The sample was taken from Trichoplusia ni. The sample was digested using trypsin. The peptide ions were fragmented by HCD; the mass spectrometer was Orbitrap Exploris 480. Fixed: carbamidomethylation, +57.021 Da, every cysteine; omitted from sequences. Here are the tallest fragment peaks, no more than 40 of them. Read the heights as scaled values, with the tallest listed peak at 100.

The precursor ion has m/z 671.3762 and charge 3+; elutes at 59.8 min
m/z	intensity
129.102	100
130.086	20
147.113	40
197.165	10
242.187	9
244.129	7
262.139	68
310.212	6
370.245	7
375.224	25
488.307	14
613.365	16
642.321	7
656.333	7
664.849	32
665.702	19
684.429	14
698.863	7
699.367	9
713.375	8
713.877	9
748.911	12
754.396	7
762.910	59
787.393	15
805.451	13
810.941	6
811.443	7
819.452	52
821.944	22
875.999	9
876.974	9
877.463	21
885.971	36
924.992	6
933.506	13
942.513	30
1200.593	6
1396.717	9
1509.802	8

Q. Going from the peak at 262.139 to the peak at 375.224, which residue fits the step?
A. Taking the difference yields 113.085, in agreement with leucine or isoleucine (L/I), residue mass 113.084.

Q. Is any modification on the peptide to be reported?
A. No, none to report.

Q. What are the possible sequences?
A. KLQNSTDASRNLPVLIDK (0.99)

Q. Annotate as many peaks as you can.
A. {"129.102": "y1-H2O", "130.086": "y1-NH3", "147.113": "y1", "242.187": "b2", "244.129": "y2-H2O", "262.139": "y2", "310.212": "internal LPV", "370.245": "b3", "375.224": "y3", "488.307": "y4", "613.365": "y11(2+)", "656.333": "b12-NH3(2+)", "664.849": "b12(2+)", "665.702": "p-NH3(3+)", "684.429": "y6", "713.375": "b13(2+)", "713.877": "b13(2+)+i", "754.396": "b14-NH3(2+)", "762.910": "b14(2+)", "787.393": "b7", "810.941": "b15-NH3(2+)", "811.443": "b15-NH3(2+)+i", "819.452": "b15(2+)", "821.944": "y15(2+)", "875.999": "b16(2+)", "877.463": "y16-NH3(2+)", "885.971": "y16(2+)", "924.992": "b17-NH3(2+)", "933.506": "b17(2+)", "942.513": "y17(2+)"}

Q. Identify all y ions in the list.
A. y1, y2, y3, y4, y6, y11, y15, y16 and y17.

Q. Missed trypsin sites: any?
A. Cleavage was missed after K1 and R10, for a total of 2.

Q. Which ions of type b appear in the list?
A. b2, b3, b7, b12, b13, b14, b15, b16 and b17.

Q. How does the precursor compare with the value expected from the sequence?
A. Taking 671.3760 as the calculated m/z, the error equals +0.3 ppm.